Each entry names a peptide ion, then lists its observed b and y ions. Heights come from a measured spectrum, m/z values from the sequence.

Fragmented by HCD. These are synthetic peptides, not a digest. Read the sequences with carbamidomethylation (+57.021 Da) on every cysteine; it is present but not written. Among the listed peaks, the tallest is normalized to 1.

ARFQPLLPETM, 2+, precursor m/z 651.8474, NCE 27
{150.058, 0.050} = y1
{251.106, 0.160} = y2
{357.208, 0.020} = b6++
{413.750, 0.040} = b7++
{462.277, 0.010} = b8++
{477.201, 0.460} = y4
{503.272, 0.080} = b4
{577.322, 0.010} = b10++
{590.285, 0.040} = y5
{713.409, 0.100} = b6
{800.422, 0.030} = y7
{826.493, 1.000} = b7
{1052.589, 0.160} = b9
{1153.636, 0.040} = b10

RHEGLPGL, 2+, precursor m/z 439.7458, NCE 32
{132.102, 0.060} = y1
{189.123, 0.040} = y2
{240.619, 0.060} = b4++
{286.176, 0.700} = y3
{294.167, 0.040} = b2
{297.161, 0.050} = b5++
{345.688, 0.020} = b6++
{374.198, 0.030} = b7++
{423.210, 0.050} = b3
{480.231, 0.280} = b4
{593.315, 1.000} = b5
{747.390, 0.130} = b7

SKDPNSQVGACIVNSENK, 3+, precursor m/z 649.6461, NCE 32
{131.081, 0.130} = y2++
{147.113, 0.150} = y1
{216.134, 0.190} = b2
{261.156, 0.190} = y2
{315.148, 0.080} = b6++
{331.161, 0.110} = b3
{379.177, 0.090} = b7++
{428.712, 0.060} = b8++
{457.222, 0.070} = b9++
{477.230, 0.300} = y4
{482.232, 0.070} = y8++
{492.741, 0.060} = b10++
{572.756, 0.080} = b11++
{591.273, 0.670} = y5
{629.289, 0.070} = b6
{690.342, 1.000} = y6
{757.348, 0.340} = b7
{803.426, 0.430} = y7
{856.416, 0.170} = b8
{866.402, 0.040} = y16++
{913.437, 0.160} = b9
{930.449, 0.040} = y17++
{963.456, 0.390} = y8
{984.474, 0.240} = b10
{1034.494, 0.150} = y9
{1091.515, 0.420} = y10
{1144.505, 0.120} = b11
{1190.583, 0.110} = y11

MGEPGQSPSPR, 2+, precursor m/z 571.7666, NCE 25
{189.069, 0.140} = b2
{272.172, 0.020} = y2
{318.112, 0.320} = b3
{413.214, 1.000} = y8++
{415.165, 0.010} = b4
{456.257, 0.110} = y4
{472.186, 0.010} = b5
{477.736, 0.060} = y9++
{506.246, 0.020} = y10++
{543.289, 0.150} = y5
{600.245, 0.050} = b6
{671.347, 0.020} = y6
{687.277, 0.030} = b7
{728.369, 0.060} = y7
{825.421, 0.660} = y8
{954.464, 0.020} = y9
{1011.485, 0.070} = y10

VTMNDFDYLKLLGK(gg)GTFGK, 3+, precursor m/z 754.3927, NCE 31
{147.113, 0.060} = y1
{201.123, 0.330} = b2
{204.134, 0.070} = y2
{351.203, 0.080} = y3
{446.207, 0.030} = b4
{452.250, 0.040} = y4
{509.272, 0.120} = y5
{561.234, 0.030} = b5
{581.851, 0.070} = y10++
{719.924, 0.090} = y12++
{751.410, 0.040} = y6
{777.438, 0.140} = y13++
{808.431, 0.340} = y7
{850.972, 0.250} = y14++
{908.486, 0.330} = y15++
{921.515, 0.300} = y8
{965.507, 0.780} = y16++
{1031.027, 1.000} = y17++
{1034.599, 0.180} = y9
{1081.551, 0.470} = y18++
{1162.694, 0.080} = y10
{1275.778, 0.030} = y11
{1438.842, 0.040} = y12